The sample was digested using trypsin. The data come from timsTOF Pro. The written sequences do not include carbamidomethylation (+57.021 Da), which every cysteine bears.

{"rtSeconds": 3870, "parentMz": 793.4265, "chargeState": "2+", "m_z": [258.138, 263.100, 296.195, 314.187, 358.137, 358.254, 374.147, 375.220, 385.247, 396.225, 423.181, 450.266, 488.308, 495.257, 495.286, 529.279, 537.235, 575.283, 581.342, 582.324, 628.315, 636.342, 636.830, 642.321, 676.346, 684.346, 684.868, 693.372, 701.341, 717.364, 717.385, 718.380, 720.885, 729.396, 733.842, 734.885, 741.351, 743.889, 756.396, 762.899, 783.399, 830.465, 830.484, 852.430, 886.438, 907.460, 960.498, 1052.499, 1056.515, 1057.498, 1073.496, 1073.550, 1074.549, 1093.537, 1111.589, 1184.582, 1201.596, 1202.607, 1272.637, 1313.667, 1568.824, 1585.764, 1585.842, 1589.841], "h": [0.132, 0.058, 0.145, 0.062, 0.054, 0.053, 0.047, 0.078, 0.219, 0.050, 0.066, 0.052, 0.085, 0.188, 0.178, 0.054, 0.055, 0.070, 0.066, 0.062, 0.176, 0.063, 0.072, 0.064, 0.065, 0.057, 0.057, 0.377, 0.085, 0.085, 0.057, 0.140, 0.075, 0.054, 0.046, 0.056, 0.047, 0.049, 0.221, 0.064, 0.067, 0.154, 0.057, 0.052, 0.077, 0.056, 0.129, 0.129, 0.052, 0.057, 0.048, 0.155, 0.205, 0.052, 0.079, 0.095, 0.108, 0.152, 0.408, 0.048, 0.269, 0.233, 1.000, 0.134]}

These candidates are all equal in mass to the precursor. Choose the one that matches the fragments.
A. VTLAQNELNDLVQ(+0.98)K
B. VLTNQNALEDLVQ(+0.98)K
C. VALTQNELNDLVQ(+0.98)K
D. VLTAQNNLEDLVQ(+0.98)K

The answer is A. Matched b and y ions stand at 12 for A, 5 for B, 9 for C and 8 for D.

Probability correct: 95%
Explained peaks: 296.195: b3-H2O | 375.220: y3 | 385.247: b4 | 488.308: y4 | 495.286: b5-H2O | 628.315: y11-NH3++ | 636.830: y11++ | 693.372: y12++ | 717.385: y6 | 734.885: y13-H2O++ | 743.889: y13++ | 756.396: b7 | 830.465: y7 | 852.430: b8-NH3 | 1056.515: y9-NH3 | 1073.550: y9 | 1074.549: y9 isotope | 1184.582: y10-NH3 | 1201.596: y10 | 1202.607: y10 isotope | 1272.637: y11 | 1585.842: p